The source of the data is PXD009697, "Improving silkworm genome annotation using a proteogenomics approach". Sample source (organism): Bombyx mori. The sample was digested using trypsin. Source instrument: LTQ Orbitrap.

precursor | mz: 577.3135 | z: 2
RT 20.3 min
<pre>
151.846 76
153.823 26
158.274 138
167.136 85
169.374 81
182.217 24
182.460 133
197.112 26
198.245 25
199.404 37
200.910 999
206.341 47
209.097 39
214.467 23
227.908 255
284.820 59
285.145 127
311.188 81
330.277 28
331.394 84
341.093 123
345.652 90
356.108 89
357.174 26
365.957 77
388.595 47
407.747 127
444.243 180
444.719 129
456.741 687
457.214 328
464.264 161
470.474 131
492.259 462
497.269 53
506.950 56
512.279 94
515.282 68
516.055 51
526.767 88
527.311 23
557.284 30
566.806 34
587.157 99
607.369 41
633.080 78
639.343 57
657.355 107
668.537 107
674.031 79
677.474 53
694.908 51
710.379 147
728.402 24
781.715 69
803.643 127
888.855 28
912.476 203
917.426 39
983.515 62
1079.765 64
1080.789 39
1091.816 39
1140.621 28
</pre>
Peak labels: 456.741 y10^2+ | 492.259 y11^2+ | 912.476 y10 | 444.243 y4 | 710.379 b9 | 657.355 y7 | 515.282 y5 | 983.515 y11 | 639.343 b8 | 497.269 b6
Sequence: AVAPSAAAAPAEK
Confidence: very high, 99%
Alternative assignments: none found
Modifications: none
Theoretical neutral mass: 1152.6139 Da
Matched intensity: 29%
Bond coverage: 5 of 12
Neutral mass: 1152.612 Da
Cleavage: one end was not made by the enzyme